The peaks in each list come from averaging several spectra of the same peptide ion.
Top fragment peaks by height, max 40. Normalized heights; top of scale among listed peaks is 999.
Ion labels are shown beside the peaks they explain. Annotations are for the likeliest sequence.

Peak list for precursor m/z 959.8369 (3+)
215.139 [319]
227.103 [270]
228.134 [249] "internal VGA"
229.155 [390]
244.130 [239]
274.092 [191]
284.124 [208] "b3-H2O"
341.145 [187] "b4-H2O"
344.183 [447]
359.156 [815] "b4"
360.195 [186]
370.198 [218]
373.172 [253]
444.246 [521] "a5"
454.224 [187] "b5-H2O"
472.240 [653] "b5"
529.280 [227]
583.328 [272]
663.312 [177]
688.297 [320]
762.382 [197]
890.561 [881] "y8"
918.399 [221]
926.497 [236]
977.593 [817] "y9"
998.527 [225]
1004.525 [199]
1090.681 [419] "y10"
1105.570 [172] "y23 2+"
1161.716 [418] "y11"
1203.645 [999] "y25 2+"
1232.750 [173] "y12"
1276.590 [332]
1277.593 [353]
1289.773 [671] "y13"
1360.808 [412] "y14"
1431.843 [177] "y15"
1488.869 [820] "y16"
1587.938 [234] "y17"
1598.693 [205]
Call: SDVGLPVSSMADMVGAAGAALSPLAALLHR - 90%
Mods: none
Elemental formula: C124H209N35O39S2
Calculated monoisotopic mass: 2876.4888 Da
Backbone bonds with an ion: 13 of 29
Order taken from the database: S1-G4, P6-V7, S8-M13, P23-R30

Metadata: The analysed material came from Escherichia coli. Fragmented by HCD.